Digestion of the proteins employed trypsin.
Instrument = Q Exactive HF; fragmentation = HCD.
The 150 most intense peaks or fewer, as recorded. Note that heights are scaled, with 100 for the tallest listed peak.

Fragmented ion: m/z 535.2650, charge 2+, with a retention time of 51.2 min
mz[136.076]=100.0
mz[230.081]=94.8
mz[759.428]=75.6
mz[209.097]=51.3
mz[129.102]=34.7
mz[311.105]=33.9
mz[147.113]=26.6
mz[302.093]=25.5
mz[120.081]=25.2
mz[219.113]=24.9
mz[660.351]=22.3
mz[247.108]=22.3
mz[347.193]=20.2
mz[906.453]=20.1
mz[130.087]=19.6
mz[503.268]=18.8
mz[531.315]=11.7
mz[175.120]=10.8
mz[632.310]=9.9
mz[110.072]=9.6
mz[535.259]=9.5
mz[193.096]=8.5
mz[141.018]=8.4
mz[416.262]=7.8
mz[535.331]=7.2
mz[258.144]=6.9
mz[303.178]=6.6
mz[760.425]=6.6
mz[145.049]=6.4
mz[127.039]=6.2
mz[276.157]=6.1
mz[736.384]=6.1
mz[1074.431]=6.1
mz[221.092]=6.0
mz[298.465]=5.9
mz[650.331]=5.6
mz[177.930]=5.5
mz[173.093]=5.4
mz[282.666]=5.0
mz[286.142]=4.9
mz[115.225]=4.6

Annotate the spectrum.
y1 at 147.11, y2 at 276.16, y3 at 347.19, y5 at 531.32, y6 at 660.35, y7 at 759.43, y8 at 906.45, b2 at 311.11, y1-H2O at 129.10, y1-NH3 at 130.09, y2-H2O at 258.14, b2-CH4SO at 247.11, parent-CH4SO²⁺ at 503.27, imm Y at 136.08, y7 isotope at 760.43

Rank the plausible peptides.
1) YM(+15.99)VEALAEK (confidence 0.99)